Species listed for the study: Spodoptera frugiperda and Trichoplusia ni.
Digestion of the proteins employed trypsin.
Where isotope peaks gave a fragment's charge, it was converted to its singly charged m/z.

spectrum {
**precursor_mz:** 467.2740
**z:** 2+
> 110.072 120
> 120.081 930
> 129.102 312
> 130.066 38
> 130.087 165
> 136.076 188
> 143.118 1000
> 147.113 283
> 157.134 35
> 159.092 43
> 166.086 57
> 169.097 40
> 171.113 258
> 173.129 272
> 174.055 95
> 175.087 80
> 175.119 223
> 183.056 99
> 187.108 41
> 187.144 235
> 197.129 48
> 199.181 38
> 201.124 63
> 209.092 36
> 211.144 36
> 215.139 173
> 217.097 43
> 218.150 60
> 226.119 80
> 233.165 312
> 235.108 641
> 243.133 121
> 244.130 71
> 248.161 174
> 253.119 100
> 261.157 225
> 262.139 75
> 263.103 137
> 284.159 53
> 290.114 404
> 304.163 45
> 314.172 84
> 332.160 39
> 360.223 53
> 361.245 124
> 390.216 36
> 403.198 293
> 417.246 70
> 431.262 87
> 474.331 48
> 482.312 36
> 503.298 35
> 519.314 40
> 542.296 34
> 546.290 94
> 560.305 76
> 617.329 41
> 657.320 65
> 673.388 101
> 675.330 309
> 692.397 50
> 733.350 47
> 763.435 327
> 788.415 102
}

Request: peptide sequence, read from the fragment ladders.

Precursor m/z 467.2740 at 2+ works out to 932.533 Da neutral mass.

y ions read from the C-terminal end; the starting point is water plus a proton (19.018):
y1 147.113: +128.095 = K
y2 248.161: +101.048 = T
y3 361.245: +113.084 = L/I
y4 474.331: +113.086 = L/I
y ion 692.397: +218.066 = a gap that may be A + M(+15.99), or M + S (this step gives no order)
y ion 763.435: +71.038 = A
The gap from the last y ion to the whole peptide (MH+) is 170.11, which corresponds to a gap that may be A + V, or G + L/I (this step gives no order)

These singly charged ions give only part of the sequence: (170.11 Da)A(218.066 Da)LLTK. L = Leu or Ile.

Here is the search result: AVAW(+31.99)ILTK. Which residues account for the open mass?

170.11 = AV (calculated 170.106)
218.066 = W(+31.99) (calculated 218.069)
The whole peptide comes to 932.533 Da, against 932.533 measured.

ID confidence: very likely
Matched peaks:
y1	147.113
y2	248.161
y3	361.245
y4	474.331
y5	692.397
y6	763.435
b2	171.113
y1-H2O	129.102
y1-NH3	130.087
a2	143.118
AW(+31.99)I internal	403.198
W(+31.99)ILT internal	546.290
imm W	159.092